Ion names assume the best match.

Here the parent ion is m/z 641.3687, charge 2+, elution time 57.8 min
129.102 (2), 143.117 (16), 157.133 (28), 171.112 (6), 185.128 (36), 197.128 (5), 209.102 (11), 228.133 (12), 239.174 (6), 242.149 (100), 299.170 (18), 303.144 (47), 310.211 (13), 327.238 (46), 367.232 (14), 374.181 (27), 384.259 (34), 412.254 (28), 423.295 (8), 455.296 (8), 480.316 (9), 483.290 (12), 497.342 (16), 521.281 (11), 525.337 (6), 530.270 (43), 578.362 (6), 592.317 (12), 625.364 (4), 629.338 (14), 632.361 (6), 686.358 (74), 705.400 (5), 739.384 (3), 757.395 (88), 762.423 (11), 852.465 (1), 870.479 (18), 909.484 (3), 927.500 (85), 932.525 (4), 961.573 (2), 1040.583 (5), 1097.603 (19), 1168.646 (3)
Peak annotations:
- b3, 242.15
- y8, 757.40
- y10, 927.50
- y7, 686.36
- y2, 303.14
- y5, 530.27
- b2, 185.13
- a5, 384.26
- b5, 412.25
- a2, 157.13
- y3, 374.18
- y12, 1097.60
- int AGLG, 299.17
- y9, 870.48
- a6, 497.34
- int GL-CO, 143.12
- y6, 629.34
- int GLG, 228.13
- int AH, 209.10
- b6, 525.34
- int GL, 171.11
- precursor-H2O 2+, 632.36
- b7-H2O, 578.36
- y11, 1040.58
- y13, 1168.65
- b12-H2O, 961.57
Hits:
1. LAGLGLAGVGVAHF - 99%
Modified residues: none
Precursor error: -1.0 ppm
Bonds covered: 11 of 13
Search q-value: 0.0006
Stretches of unproven order: G10-V11, H13-F14

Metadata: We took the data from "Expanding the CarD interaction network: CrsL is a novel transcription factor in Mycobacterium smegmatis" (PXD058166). The analysed material came from Mycolicibacterium smegmatis. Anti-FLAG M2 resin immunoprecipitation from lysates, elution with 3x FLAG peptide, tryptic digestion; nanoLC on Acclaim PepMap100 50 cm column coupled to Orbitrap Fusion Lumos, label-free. Sample conditions: material: cells; genotype: ApeB-FLAG; treatment: anhydrotetracycline induction; dose: 10 ng/mL anhydrotetracycline; time: stationary phase (24 h); medium: Middlebrook 7H9 with 0.2% glycerol and 0.05% Tween 80; extract: anti-FLAG immunoprecipitation eluate. The peptides result from digestion with trypsin. Note that the data were acquired on Orbitrap Fusion Lumos with HCD fragmentation.